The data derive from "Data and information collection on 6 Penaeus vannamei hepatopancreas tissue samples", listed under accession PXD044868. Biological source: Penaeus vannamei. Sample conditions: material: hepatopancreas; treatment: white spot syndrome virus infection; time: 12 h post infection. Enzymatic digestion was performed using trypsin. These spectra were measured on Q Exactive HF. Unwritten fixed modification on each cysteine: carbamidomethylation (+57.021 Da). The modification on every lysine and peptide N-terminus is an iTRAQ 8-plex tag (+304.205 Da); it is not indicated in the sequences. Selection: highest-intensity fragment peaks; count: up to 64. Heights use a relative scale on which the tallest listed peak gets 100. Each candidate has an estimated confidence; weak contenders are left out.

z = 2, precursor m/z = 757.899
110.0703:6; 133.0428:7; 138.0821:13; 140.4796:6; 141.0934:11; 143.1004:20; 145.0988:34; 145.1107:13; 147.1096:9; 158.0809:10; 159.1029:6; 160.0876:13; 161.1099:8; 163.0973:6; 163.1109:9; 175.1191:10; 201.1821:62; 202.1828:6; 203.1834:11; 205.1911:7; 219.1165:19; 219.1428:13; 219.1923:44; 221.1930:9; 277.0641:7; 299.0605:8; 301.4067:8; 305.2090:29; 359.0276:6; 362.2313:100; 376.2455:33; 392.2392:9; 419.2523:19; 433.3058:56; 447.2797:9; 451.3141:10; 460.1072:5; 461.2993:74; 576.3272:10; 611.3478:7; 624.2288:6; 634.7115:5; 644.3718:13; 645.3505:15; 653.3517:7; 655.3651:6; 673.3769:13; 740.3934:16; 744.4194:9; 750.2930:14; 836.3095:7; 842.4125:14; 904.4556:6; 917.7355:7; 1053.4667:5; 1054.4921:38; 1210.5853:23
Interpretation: GVPDACCK (98%)
Mods: only the fixed ones
Calculated monoisotopic mass: 1513.7842 Da
Matched intensity: 39%
From protein: CD63 antigen (C7M84_004730, A0A423TJM1)
Residues: 75-82
Organism: Penaeus vannamei
Measured neutral mass: 1513.783 Da
Order taken from the database: P3-D4
Peak labels:
110.0703:6 "n/a"; 133.0428:7 "immonium C(cam)"; 138.0821:13 "n/a"; 140.4796:6 "n/a"; 141.0934:11 "n/a"; 143.1004:20 "n/a"; 145.0988:34 "n/a"; 145.1107:13 "n/a"; 147.1096:9 "n/a"; 158.0809:10 "n/a"; 159.1029:6 "n/a"; 160.0876:13 "n/a"; 161.1099:8 "n/a"; 163.0973:6 "n/a"; 163.1109:9 "n/a"; 175.1191:10 "n/a"; 201.1821:62 "n/a"; 202.1828:6 "n/a"; 203.1834:11 "n/a"; 205.1911:7 "n/a"; 219.1165:19 "n/a"; 219.1428:13 "n/a"; 219.1923:44 "n/a"; 221.1930:9 "n/a"; 277.0641:7 "n/a"; 299.0605:8 "n/a"; 301.4067:8 "n/a"; 305.2090:29 "whole tag"; 359.0276:6 "n/a"; 362.2313:100 "b1"; 376.2455:33 "n/a"; 392.2392:9 "n/a"; 419.2523:19 "n/a"; 433.3058:56 "a2"; 447.2797:9 "n/a"; 451.3141:10 "y1"; 460.1072:5 "n/a"; 461.2993:74 "b2"; 576.3272:10 "n/a"; 611.3478:7 "y2"; 624.2288:6 "n/a"; 634.7115:5 "n/a"; 644.3718:13 "n/a"; 645.3505:15 "n/a"; 653.3517:7 "n/a"; 655.3651:6 "b4-H2O"; 673.3769:13 "b4"; 740.3934:16 "n/a"; 744.4194:9 "b5"; 750.2930:14 "n/a"; 836.3095:7 "n/a"; 842.4125:14 "y4"; 904.4556:6 "b6"; 917.7355:7 "n/a"; 1053.4667:5 "n/a"; 1054.4921:38 "y6"; 1210.5853:23 "n/a"